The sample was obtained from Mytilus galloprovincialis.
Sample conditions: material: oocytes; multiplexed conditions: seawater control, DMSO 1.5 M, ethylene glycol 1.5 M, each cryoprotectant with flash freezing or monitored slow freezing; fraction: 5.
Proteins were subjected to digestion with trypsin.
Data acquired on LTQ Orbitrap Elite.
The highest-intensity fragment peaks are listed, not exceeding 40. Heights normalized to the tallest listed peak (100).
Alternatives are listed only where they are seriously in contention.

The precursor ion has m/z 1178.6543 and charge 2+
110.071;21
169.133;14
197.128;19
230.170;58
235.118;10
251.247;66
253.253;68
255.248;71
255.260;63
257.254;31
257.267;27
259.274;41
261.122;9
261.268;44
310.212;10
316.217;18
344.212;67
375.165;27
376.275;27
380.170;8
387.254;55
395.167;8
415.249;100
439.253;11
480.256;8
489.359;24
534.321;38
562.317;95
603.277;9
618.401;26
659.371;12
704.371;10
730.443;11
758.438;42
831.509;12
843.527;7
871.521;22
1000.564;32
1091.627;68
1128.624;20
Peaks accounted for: 110.071 [imm. H], 169.133 [int(PV-CO)], 197.128 [int(PV)], 230.170 [intact tag], 235.118 [int(HP)], 261.122 [int(PY)], 310.212 [int(PVI)], 316.217 [a1], 344.212 [b1], 375.165 [int(PYN)], 376.275 [y1], 387.254 [a2], 395.167 [int(EQH)], 415.249 [b2], 439.253 [int(PVIE)], 489.359 [y2], 534.321 [a3], 562.317 [b3], 603.277 [int(PYNVE)], 618.401 [y3], 659.371 [b4], 704.371 [int(PVIEQH)], 730.443 [a5], 758.438 [b5], 831.509 [y5], 843.527 [a6], 871.521 [b6], 1000.564 [b7], 1091.627 [y7], 1128.624 [b8]
Peptide call: [TMT6plex]-NAFPVIEQHPYNVEIK[TMT6plex] (99%)
PTMs: a TMT 6/10/11-plex tag on the N-terminus and a TMT 6/10/11-plex tag on K16 | Monoisotopic mass: 2355.2993 Da | Bond coverage: 13 of 15 | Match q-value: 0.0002 | Source protein: Vitellogenin (MGAL_10B083961, A0A8B6F3S5) | Protein's organism: Mytilus galloprovincialis | Precursor neutral mass: 2355.294 Da